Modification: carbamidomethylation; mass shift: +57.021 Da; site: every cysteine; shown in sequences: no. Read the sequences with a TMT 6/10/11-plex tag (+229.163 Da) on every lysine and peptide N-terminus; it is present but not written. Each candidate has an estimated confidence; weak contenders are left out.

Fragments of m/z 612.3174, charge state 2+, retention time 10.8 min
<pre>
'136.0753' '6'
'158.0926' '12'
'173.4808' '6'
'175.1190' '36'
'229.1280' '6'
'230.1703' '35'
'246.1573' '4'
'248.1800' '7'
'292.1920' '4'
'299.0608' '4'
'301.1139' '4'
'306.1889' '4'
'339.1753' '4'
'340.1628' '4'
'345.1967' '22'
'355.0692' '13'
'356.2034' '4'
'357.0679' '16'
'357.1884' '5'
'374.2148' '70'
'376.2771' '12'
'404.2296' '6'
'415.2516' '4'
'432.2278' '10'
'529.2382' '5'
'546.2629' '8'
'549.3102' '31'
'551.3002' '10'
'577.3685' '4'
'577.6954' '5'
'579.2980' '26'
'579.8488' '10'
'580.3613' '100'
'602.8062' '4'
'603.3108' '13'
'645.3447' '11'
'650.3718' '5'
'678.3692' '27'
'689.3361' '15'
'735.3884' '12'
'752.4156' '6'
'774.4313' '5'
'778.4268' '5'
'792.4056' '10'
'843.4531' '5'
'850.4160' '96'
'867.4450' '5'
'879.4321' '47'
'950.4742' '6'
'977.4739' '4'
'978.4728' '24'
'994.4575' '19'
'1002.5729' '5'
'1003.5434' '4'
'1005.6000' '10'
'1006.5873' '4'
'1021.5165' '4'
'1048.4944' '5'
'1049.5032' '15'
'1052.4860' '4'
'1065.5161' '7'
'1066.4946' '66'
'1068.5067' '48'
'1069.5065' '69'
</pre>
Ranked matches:
- DSFVGDQAR [firm]
Modifications: only the fixed ones; Formula: C49[13C]4H83N14[15N]O18; Calculated monoisotopic mass: 1222.6145 Da; Precursor error: +4.7 ppm; Matched intensity: 49%; Backbone bonds with an ion: 8 of 8; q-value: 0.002; Protein: Kinesin-like protein (CHLRE_09g386700v5, A0A2K3DCE9); Order not fixed by the main ion series: none
Ions assigned:
850.4160: b6
374.2148: y3
879.4321: y8
175.1190: y1
230.1703: intact tag
678.3692: b4
579.2980: b3
978.4728: b7
345.1967: b1
1049.5032: b8
603.3108: precursor-H2O++
735.3884: b5
158.0926: y1-NH3
792.4056: y7
551.3002: a3
432.2278: b2
546.2629: y5
950.4742: a7
229.1280: y2-NH3
650.3718: a4
357.1884: y3-NH3
529.2382: y5-NH3
356.2034: y3-H2O
246.1573: y2
1021.5165: a8
301.1139: GDQ internal

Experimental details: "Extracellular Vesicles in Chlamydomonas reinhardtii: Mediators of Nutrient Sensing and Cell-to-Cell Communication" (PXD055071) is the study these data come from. The sample is from Chlamydomonas reinhardtii. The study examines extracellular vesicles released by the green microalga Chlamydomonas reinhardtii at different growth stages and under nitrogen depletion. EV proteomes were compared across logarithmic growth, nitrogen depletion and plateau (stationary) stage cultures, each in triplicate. Sample details: material: extracellular vesicles from culture medium. The sample was digested using trypsin. Spectra were acquired by HCD fragmentation; the instrument was Orbitrap Fusion.